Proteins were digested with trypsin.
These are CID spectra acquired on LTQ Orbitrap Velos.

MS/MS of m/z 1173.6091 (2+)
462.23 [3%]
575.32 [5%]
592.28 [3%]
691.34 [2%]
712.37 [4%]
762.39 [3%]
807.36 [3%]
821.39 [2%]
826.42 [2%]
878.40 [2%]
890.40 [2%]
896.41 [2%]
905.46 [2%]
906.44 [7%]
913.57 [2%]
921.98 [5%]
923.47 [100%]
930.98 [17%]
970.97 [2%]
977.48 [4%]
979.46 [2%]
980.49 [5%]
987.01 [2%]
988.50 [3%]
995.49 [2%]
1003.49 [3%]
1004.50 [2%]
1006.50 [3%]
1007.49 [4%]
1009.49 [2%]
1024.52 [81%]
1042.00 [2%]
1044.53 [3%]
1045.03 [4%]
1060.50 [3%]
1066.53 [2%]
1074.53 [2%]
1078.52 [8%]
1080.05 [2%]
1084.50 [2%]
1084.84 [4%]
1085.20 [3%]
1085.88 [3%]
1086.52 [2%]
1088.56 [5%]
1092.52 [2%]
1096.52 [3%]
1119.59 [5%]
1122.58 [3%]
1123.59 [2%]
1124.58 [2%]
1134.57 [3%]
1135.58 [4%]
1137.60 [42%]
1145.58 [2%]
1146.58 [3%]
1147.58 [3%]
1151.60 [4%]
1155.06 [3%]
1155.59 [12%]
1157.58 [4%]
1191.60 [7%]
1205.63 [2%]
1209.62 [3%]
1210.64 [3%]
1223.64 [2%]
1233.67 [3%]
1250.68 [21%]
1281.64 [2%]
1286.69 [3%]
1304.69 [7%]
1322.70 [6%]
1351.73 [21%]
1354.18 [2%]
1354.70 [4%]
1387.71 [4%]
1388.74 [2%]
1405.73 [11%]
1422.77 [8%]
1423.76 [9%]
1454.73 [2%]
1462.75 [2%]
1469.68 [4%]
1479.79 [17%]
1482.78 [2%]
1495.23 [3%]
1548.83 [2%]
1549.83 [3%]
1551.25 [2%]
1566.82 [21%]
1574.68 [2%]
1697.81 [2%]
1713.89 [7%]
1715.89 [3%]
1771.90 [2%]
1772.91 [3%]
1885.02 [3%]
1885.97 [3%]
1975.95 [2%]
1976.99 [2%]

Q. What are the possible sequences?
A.
* VASIDFFSGATLLTPNHLEASR | 99%

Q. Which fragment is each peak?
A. 462.23 [y4+], 575.32 [y5+], 712.37 [y6+], 826.42 [y7+], 923.47 [y8+], 1024.52 [y9+], 1137.60 [y10+], 1250.68 [y11+], 1351.73 [y12+], 1422.77 [y13+], 1479.79 [y14+], 1566.82 [y15+], 1713.89 [y16+], 930.98 [y17++], 988.50 [y18++], 1045.03 [y19++], 1088.56 [y20++], 995.49 [b10+], 1096.52 [b11+], 1209.62 [b12+], 1322.70 [b13+], 1423.76 [b14+], 1771.90 [b17+], 905.46 [y8-H2O+], 1006.50 [y9-H2O+], 1007.49 [y9-NH3+], 1119.59 [y10-H2O+], 1233.67 [y11-NH3+], 1462.75 [y14-NH3+], 921.98 [y17-H2O++], 1080.05 [y20-NH3++], 762.39 [b7-H2O+], 906.44 [b9-H2O+], 977.48 [b10-H2O+], 1078.52 [b11-H2O+], 1191.60 [b12-H2O+], 1304.69 [b13-H2O+], 1405.73 [b14-H2O+], 1772.91 [b17+ 13C]

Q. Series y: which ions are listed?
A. y4, y5, y6, y7, y8, y9, y10, y11, y12, y13, y14, y15, y16, y17, y18, y19 and y20.

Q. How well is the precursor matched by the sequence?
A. theoretical_mz=1173.6081; error=+0.9 ppm.

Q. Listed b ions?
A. b10, b11, b12, b13, b14 and b17.